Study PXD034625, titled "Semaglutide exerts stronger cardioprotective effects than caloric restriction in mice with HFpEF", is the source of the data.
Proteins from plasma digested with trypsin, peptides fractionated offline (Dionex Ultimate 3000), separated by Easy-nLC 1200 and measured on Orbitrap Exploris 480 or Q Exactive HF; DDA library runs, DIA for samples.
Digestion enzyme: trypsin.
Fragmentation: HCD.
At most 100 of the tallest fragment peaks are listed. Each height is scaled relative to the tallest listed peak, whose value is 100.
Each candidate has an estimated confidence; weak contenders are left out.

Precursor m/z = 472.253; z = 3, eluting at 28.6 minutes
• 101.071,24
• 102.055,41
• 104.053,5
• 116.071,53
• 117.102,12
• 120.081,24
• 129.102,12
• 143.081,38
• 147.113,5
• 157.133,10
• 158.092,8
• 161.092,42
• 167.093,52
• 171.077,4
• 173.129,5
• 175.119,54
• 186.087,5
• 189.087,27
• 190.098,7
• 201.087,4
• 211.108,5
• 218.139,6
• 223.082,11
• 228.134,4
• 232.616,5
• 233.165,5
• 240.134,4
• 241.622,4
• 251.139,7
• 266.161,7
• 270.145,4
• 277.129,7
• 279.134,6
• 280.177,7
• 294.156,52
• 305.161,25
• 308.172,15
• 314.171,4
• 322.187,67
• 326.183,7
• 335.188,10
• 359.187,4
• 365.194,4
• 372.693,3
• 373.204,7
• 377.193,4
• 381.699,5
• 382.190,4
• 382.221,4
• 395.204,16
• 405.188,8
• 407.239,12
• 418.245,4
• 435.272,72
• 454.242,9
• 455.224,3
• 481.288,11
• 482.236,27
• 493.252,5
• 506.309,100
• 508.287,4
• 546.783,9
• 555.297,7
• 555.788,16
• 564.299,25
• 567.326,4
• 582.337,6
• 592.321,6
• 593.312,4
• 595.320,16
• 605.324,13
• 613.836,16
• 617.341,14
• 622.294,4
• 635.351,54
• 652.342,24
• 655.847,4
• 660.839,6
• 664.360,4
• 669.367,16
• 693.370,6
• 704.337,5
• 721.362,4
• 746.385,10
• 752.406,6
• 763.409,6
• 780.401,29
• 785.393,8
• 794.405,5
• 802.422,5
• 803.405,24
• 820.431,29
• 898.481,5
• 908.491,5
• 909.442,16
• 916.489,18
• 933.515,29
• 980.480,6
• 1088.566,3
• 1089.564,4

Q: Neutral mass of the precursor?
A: Result 1413.737 Da; calc: (m/z − 1.00728) × 3.

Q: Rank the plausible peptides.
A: STVH[Carbamidomethyl]LGQEAIFR
Match confidence: fairly confident, 90%
Next best: -

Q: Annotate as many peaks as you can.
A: 506.309 -> y_4; 435.272 -> y_3; 322.187 -> y_2; 635.351 -> y_5; 175.119 -> y_1; 294.156 -> VH[Carbamidomethyl] internal; 161.092 -> a_2; 102.055 -> E immonium; 780.401 -> b_7; 820.431 -> y_7; 933.515 -> y_8; 482.236 -> b_4; 189.087 -> b_2; 564.299 -> y_9++; 305.161 -> y_2-NH3; 803.405 -> y_7-NH3; 120.081 -> F immonium; 652.342 -> b_6; 101.071 -> Q immonium; 916.489 -> y_8-NH3; 395.204 -> TVH[Carbamidomethyl] internal; 613.836 -> y_10++; 555.788 -> y_9-NH3++; 595.320 -> b_5; 909.442 -> b_8; 308.172 -> H[Carbamidomethyl]L internal; 617.341 -> y_5-H2O; 605.324 -> y_10-NH3++; 407.239 -> VH[Carbamidomethyl]L internal; 746.385 -> y_6-NH3; 454.242 -> a_4; 158.092 -> y_1-NH3; 373.204 -> y_6-H2O++; 280.177 -> H[Carbamidomethyl]L-CO internal; 555.297 -> y_9-H2O++; 266.161 -> VH[Carbamidomethyl]-CO internal; 218.139 -> y_3++; 752.406 -> a_7; 980.480 -> b_9; 763.409 -> y_6; 186.087 -> GQ internal; 493.252 -> H[Carbamidomethyl]LGQ internal; 802.422 -> y_7-H2O; 232.616 -> b_4-H2O++; 381.699 -> b_7-H2O++; 664.360 -> y_11++; 655.847 -> y_11-NH3++; 377.193 -> TVH[Carbamidomethyl]-H2O internal; 241.622 -> b_4++; 270.145 -> b_3-H2O; 567.326 -> a_5; 382.190 -> b_7-NH3++; 171.077 -> b_2-H2O; 365.194 -> H[Carbamidomethyl]LG internal; 201.087 -> EA internal; 314.171 -> EAI internal; 508.287 -> TVH[Carbamidomethyl]L internal; 418.245 -> y_3-NH3; 455.224 -> b_8++

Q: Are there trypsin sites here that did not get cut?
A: No missed sites.